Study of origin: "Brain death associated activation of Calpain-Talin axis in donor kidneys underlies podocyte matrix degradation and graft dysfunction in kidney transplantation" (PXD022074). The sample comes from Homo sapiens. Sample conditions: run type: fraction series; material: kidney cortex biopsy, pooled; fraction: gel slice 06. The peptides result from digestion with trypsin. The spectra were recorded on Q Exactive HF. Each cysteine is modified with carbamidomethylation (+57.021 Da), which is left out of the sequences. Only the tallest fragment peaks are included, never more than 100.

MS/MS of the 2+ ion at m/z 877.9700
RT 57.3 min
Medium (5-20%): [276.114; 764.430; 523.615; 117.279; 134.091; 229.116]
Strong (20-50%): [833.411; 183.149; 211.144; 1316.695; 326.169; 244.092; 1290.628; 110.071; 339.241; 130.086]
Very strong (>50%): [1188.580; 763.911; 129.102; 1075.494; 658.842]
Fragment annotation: y9 1188.580 | y12++ 763.911 | y8 1075.494 | y10++ 658.842 | y6 833.411 | int(LP-CO) 183.149 | int(LP) 211.144 | y10 1316.695 | b3 326.169 | b2 229.116
Putative IDs:
- DLPIKLNQWCNVVR	very likely
Modifications: only the fixed ones
Calculated mass: 1753.9298 Da
Bonds covered: 6 of 13
Protein match: Bifunctional glutamate/proline--tRNA ligase (EPRS1, P07814)
Measured neutral mass: 1753.925 Da